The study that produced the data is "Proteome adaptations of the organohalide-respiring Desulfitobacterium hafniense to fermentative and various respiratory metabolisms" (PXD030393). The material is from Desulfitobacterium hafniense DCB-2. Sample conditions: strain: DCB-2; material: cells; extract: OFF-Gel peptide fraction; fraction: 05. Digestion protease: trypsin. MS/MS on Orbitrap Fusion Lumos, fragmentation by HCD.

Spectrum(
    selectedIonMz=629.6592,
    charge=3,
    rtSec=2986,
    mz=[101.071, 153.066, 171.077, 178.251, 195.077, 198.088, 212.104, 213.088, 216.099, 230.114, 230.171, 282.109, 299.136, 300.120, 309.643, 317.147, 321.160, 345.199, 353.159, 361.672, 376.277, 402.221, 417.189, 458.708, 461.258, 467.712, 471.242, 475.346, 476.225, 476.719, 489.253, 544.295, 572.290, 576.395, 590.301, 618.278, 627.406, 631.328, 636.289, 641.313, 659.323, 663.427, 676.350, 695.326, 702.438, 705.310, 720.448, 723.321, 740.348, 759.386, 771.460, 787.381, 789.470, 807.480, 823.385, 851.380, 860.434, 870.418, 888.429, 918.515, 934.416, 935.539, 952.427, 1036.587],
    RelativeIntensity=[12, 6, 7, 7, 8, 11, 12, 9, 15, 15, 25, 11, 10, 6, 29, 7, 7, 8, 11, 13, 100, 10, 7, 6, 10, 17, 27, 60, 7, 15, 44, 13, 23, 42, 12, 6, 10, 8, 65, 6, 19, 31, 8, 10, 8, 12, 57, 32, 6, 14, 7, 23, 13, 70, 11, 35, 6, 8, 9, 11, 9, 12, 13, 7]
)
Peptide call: (+229.16)-DGSM(+15.99)SQTQSGSTVK(+229.16)
Confidence in the match: 99%
Modified residues: a TMT 6/10/11-plex tag on the N-terminus, oxidation on M4 and a TMT 6/10/11-plex tag on K14; Elemental formula: C70[13C]8H133N19[15N]2O30S; Protein match: Protease 1 (P15636); Protein positions: 298-311; Order not shown by the fragments: none
Annotated peaks:
* 376.28 = y1
* 807.48 = y6
* 636.29 = b4
* 475.35 = y2
* 720.45 = y5
* 489.25 = b3
* 576.40 = y3
* 851.38 = b6
* 723.32 = b5
* 663.43 = y4
* 471.24 = b3-H2O
* 230.17 = cleaved tag
* 572.29 = b4-CH4SO
* 787.38 = b6-CH4SO
* 659.32 = b5-CH4SO
* 216.10 = int SQ
* 230.11 = int QT
* 789.47 = y6-H2O
* 952.43 = b7
* 212.10 = int QT-H2O
* 101.07 = Imm-Q
* 935.54 = y7
* 705.31 = b5-H2O
* 198.09 = int SQ-H2O
* 823.39 = a6
* 918.52 = y7-NH3
* 402.22 = b2
* 299.14 = int SQT-H2O
* 461.26 = a3
* 695.33 = a5
* 888.43 = b7-CH4SO
* 934.42 = b7-H2O
* 345.20 = b1
* 702.44 = y5-H2O
* 1036.59 = y8
* 317.15 = int SQT
* 618.28 = b4-H2O